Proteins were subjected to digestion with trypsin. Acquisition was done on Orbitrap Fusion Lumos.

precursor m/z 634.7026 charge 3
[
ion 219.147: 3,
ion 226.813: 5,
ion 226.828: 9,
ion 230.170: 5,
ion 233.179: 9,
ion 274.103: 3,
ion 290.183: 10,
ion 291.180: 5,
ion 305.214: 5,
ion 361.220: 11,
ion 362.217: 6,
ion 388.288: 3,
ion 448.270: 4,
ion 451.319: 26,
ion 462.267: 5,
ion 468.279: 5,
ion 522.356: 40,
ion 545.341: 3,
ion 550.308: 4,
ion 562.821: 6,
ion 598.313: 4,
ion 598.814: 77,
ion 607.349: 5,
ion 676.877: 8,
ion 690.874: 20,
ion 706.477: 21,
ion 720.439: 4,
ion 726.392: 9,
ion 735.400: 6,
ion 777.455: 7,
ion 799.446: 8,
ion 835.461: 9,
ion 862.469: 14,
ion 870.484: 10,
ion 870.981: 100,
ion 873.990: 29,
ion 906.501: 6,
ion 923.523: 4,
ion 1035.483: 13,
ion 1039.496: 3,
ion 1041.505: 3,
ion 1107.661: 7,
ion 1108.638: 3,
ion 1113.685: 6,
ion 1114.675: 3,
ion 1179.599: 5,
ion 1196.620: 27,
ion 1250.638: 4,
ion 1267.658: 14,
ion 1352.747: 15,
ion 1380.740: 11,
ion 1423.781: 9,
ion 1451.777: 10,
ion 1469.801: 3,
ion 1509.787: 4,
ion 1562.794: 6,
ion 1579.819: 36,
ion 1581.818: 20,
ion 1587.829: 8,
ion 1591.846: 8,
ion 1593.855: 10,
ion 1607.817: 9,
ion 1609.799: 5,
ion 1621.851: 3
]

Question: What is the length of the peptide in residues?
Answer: The peptide has 12 residues.

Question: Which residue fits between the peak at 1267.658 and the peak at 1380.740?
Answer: The step is 113.082; leucine or isoleucine (L/I) has residue mass 113.084 and matches it.

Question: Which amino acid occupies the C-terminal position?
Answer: K, lysine.

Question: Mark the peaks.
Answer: 598.814 b8++, 522.356 y2, 1196.620 b8, 451.319 y1, 706.477 y4, 690.874 b10++, 1352.747 a10, 1267.658 b9, 1380.740 b10, 1451.777 b11, 1423.781 a11, 726.392 b11++, 777.455 b4-NH3, 906.501 b5-NH3, 462.267 b5++, 305.214 tag ion, 1179.599 b8-NH3, 468.279 b1, 607.349 b2-NH3, 1250.638 b9-NH3, 923.523 b5, 720.439 b3-NH3, 274.103 int(TGD)

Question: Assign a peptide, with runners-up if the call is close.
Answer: [+304.2071]-YRLGETGDAIAK[+304.2071] 99%

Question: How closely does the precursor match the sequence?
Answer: The error is -0.4 ppm relative to the theoretical m/z of 634.7029.